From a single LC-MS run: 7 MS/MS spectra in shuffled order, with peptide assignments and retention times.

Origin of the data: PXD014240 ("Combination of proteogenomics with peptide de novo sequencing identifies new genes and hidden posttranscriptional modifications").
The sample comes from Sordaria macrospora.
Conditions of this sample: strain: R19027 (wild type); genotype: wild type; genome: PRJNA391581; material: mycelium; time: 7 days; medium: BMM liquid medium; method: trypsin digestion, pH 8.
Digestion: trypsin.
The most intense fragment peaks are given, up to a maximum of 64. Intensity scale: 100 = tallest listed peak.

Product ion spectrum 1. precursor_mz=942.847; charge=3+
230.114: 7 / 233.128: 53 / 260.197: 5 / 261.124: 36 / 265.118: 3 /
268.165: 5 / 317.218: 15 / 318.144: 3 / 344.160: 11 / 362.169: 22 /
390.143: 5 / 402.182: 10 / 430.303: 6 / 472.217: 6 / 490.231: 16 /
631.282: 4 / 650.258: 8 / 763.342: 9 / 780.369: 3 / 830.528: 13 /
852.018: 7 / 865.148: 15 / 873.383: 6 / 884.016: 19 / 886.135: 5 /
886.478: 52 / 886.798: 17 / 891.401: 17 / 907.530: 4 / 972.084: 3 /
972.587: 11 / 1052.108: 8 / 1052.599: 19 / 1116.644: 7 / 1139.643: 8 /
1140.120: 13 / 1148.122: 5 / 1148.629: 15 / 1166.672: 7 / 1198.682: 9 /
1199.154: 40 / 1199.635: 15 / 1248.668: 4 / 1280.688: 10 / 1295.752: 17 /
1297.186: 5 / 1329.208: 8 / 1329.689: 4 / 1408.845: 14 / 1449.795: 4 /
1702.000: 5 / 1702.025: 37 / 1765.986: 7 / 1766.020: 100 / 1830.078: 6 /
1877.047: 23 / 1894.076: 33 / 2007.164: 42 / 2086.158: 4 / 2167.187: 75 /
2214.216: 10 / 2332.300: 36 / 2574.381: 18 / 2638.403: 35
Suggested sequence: GIPYTQC(cam)LQPM(ox)ILPRPDLSSLLGIK - almost certain
Ions assigned: 260.20 [y2], 268.17 [b3], 317.22 [y3], 344.16 [internal PYT-18], 362.17 [internal PYT], 390.14 [internal TQC(cam)], 402.18 [internal QC(cam)L], 430.30 [y4], 490.23 [internal PYTQ], 650.26 [internal PYTQC(cam)], 763.34 [internal PYTQC(cam)L], 830.53 [y8], 1148.12 [y20^2], 1295.75 [y12], 1408.85 [y13], 1702.03 [y16-64], 1766.02 [y16], 1830.08 [y17-64], 1877.05 [y17-17], 1894.08 [y17], 2007.16 [y18], 2167.19 [y19], 2332.30 [y21-64], 2638.40 [y23-18]
RT (min): 95.2

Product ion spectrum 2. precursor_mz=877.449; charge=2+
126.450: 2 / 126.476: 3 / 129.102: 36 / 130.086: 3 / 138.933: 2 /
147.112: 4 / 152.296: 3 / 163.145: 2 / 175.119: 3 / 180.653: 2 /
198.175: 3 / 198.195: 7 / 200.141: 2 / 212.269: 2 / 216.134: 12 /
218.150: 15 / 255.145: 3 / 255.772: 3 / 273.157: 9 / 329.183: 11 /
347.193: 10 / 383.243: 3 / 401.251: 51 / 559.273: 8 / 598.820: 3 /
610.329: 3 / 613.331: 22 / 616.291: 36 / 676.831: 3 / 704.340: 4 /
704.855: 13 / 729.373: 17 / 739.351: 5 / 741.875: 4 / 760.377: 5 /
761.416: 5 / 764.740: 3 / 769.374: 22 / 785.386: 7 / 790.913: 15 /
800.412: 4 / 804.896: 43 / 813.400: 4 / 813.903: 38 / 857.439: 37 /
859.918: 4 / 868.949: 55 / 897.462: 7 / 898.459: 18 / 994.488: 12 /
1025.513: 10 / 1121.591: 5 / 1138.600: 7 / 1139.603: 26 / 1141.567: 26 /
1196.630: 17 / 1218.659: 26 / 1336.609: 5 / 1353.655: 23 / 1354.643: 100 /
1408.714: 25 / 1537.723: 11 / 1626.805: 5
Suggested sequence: KGSKPDFHGALGPDEAK - almost certain
Ions assigned: 129.10 [y1-18], 130.09 [y1-17], 147.11 [y1], 200.14 [y2-18], 216.13 [internal SK], 218.15 [y2], 255.15 [b3-18], 273.16 [b3], 329.18 [y3-18], 347.19 [y3], 383.24 [b4-18], 401.25 [b4], 559.27 [y5], 613.33 [b6], 616.29 [y6], 729.37 [y7], 760.38 [b15-17^2], 800.41 [y8], 804.90 [y16-17^2], 813.40 [y16^2], 857.44 [y9], 868.95 [prec-17^2], 897.46 [b8], 994.49 [y10], 1025.51 [b10], 1121.59 [b11-17], 1138.60 [b11], 1141.57 [y11], 1336.61 [y13-17], 1353.66 [y13]
RT (min): 11.6

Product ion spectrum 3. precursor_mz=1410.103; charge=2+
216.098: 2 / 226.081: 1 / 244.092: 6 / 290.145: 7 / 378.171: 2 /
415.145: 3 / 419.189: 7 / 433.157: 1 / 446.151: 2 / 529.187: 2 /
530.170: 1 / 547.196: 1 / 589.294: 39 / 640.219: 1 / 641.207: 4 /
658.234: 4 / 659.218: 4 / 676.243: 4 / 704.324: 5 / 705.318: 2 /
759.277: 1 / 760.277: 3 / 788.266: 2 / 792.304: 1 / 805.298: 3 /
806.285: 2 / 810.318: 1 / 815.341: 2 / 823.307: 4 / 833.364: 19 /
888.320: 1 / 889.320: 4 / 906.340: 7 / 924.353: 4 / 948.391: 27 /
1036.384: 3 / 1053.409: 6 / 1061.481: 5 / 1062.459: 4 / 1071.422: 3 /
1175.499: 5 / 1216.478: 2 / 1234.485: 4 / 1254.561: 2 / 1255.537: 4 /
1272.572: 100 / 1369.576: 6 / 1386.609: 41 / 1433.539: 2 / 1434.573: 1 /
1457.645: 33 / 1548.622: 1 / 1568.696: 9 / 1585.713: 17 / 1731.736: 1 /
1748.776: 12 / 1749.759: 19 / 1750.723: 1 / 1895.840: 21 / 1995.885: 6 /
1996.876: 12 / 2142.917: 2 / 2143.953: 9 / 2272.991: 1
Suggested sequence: NESDTEFTFYQANPNIDEDGIEDR - almost certain
Ions assigned: 216.10 [a2], 226.08 [b2-18], 244.09 [b2], 290.15 [y2], 419.19 [y3], 433.16 [internal ESDT], 446.15 [b4], 529.19 [b5-18], 530.17 [b5-17], 547.20 [b5], 589.29 [y5], 658.23 [b6-18], 659.22 [b6-17], 676.24 [b6], 704.32 [y6], 805.30 [b7-18], 806.29 [b7-17], 815.34 [y7-18], 823.31 [b7], 833.36 [y7], 906.34 [b8-18], 924.35 [b8], 948.39 [y8], 1053.41 [b9-18], 1061.48 [y9], 1071.42 [b9], 1175.50 [y10], 1216.48 [b10-18], 1234.49 [b10], 1254.56 [y11-18], 1255.54 [y11-17], 1272.57 [y11], 1369.58 [y12-17], 1386.61 [y12], 1457.65 [y13], 1568.70 [y14-17], 1585.71 [y14], 1731.74 [y15-17], 1748.78 [y15], 1895.84 [y16], 1996.88 [y17], 2143.95 [y18], 2272.99 [y19]
RT (min): 69.1

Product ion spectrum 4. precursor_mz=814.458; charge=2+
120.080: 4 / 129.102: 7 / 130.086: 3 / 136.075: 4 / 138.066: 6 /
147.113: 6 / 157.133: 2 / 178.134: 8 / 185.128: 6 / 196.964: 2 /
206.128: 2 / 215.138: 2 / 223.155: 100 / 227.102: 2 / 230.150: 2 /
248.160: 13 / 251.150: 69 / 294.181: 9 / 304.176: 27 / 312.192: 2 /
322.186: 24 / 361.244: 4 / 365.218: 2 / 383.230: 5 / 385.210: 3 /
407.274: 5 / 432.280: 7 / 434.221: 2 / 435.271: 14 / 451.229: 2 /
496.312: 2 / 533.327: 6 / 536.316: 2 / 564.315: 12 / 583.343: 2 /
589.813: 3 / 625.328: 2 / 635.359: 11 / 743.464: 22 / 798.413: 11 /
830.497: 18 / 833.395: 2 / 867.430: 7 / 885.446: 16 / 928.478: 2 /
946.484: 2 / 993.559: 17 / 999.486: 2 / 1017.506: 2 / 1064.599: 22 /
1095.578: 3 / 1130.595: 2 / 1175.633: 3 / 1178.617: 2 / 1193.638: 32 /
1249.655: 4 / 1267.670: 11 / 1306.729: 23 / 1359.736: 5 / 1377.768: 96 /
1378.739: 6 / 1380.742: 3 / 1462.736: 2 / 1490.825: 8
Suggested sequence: HIAIEAYSPLTAITK - almost certain
Ions assigned: 129.10 [y1-18], 130.09 [y1-17], 136.08 [imm Y], 147.11 [y1], 157.13 [internal IA-28], 185.13 [internal IA], 215.14 [internal LT], 223.16 [a2], 230.15 [y2-18], 248.16 [y2], 251.15 [b2], 294.18 [internal PLT-18], 304.18 [b3-18], 312.19 [internal PLT], 322.19 [b3], 361.24 [y3], 383.23 [internal PLTA], 385.21 [internal AIEA], 407.27 [a4], 432.28 [y4], 434.22 [b8-18^2], 435.27 [b4], 496.31 [internal PLTAI], 533.33 [y5], 536.32 [a5], 564.32 [b5], 589.81 [b11-18^2], 625.33 [b12-18^2], 743.46 [y7], 798.41 [b7], 830.50 [y8], 867.43 [b8-18], 885.45 [b8], 993.56 [y9], 1064.60 [y10], 1095.58 [b10], 1175.63 [y11-18], 1178.62 [b11-18], 1193.64 [y11], 1249.66 [b12-18], 1267.67 [b12], 1306.73 [y12], 1377.77 [y13], 1380.74 [b13]
RT (min): 59.8

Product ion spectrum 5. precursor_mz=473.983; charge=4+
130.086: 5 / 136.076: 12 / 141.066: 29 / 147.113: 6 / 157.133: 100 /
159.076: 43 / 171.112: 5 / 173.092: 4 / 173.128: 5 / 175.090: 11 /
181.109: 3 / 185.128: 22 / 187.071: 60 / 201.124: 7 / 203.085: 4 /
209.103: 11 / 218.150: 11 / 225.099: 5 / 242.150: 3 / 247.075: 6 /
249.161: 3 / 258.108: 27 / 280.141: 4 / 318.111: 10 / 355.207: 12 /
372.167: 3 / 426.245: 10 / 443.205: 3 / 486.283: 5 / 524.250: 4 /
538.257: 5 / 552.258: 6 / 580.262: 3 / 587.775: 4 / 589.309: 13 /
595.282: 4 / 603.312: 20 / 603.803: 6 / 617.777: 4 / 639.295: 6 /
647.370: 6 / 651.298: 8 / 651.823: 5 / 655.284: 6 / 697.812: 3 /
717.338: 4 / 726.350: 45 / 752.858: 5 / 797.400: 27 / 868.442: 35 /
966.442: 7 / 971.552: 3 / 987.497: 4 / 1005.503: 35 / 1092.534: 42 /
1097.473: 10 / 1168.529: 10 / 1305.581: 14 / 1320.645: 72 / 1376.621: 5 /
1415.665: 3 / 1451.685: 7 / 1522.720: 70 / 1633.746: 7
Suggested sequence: ALGEAMDLSHAAHYAHAK - almost certain
Ions assigned: 130.09 [y1-17], 136.08 [imm Y], 147.11 [y1], 157.13 [a2], 159.08 [internal GE-28], 171.11 [internal LG], 175.09 [internal AM-28], 181.11 [internal HA-28], 185.13 [b2], 187.07 [internal GE], 201.12 [y2-17], 203.09 [internal AM], 209.10 [internal HA], 218.15 [y2], 225.10 [internal SH], 242.15 [b3], 247.08 [internal MD], 258.11 [internal GEA], 280.14 [internal HAA], 318.11 [internal AMD], 355.21 [y3], 372.17 [internal AHY], 426.25 [y4], 443.21 [internal AAHY], 538.26 [y10-17^2], 589.31 [y5], 603.31 [y11^2], 651.82 [y12-18^2], 717.34 [y13-18^2], 726.35 [y13^2], 752.86 [y14-18^2], 797.40 [y7], 868.44 [y8], 1005.50 [y9], 1092.53 [y10], 1320.65 [y12], 1451.69 [y13], 1522.72 [y14], 1633.75 [y15-18]
RT (min): 29.2

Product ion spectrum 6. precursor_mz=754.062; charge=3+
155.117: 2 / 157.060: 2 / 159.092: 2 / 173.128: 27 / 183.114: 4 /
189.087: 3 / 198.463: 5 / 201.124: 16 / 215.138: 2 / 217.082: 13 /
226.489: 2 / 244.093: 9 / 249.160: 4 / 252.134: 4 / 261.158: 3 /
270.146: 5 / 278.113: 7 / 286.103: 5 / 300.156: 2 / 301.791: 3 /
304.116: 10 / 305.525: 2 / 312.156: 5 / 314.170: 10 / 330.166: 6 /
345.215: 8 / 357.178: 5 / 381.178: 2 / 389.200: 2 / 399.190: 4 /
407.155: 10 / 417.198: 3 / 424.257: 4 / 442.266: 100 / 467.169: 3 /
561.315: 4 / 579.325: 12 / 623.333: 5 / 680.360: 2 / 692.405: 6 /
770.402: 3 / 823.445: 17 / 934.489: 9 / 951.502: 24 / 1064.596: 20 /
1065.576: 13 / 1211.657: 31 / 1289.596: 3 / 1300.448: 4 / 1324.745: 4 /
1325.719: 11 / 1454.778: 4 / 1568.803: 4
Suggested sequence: LSSELYNELFLQMLHPPTK - almost certain
Ions assigned: 173.13 [a2], 183.11 [b2-18], 189.09 [internal SE-28], 201.12 [b2], 217.08 [internal SE], 244.09 [internal NE], 261.16 [internal LF], 270.15 [b3-18], 278.11 [internal YN], 286.10 [internal SSE-18], 304.12 [internal SSE], 312.16 [internal SEL-18], 330.17 [internal SEL], 345.22 [y3], 357.18 [internal NEL], 389.20 [a4], 399.19 [b4-18], 407.16 [internal YNE], 417.20 [b4], 424.26 [y4-18], 442.27 [y4], 561.32 [y5-18], 579.33 [y5], 692.41 [y6], 823.45 [y7], 934.49 [y8-17], 951.50 [y8], 1064.60 [y9], 1211.66 [y10], 1324.75 [y11]
RT (min): 89.8

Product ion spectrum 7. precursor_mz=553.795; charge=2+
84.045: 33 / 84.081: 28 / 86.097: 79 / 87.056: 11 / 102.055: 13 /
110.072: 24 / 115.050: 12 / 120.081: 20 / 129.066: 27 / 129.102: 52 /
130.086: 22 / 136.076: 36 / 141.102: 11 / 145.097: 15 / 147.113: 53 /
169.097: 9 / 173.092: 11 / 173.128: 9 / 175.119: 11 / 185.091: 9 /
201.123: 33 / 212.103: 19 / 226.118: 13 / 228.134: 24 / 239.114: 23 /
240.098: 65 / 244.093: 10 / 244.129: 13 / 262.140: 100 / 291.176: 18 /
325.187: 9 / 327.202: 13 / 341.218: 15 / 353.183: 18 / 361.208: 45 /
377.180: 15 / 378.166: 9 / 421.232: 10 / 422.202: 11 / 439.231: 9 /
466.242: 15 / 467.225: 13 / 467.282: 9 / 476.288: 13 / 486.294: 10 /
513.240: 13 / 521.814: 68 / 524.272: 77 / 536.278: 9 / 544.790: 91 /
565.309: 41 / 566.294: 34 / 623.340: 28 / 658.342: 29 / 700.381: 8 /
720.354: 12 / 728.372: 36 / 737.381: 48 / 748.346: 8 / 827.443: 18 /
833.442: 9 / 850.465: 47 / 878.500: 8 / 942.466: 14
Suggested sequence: QQLNVYVDK - almost certain
Ions assigned: 84.05 [imm Q-17], 84.08 [imm K-17], 86.10 [imm L/I], 87.06 [imm N], 129.10 [y1-18], 130.09 [y1-17], 136.08 [imm Y], 147.11 [y1], 228.13 [internal LN], 239.11 [b2-18], 240.10 [b2-17], 244.13 [y2-18], 262.14 [y2], 327.20 [internal LNV], 353.18 [b3-17], 361.21 [y3], 377.18 [internal NVY], 378.17 [internal YVD], 466.24 [b4-18], 467.23 [b4-17], 524.27 [y4], 544.79 [prec-18^2], 565.31 [b5-18], 566.29 [b5-17], 623.34 [y5], 720.35 [y6-17], 728.37 [b6-18], 737.38 [y6], 827.44 [b7-18], 833.44 [y7-17], 850.47 [y7], 942.47 [b8-18]
RT (min): 27.1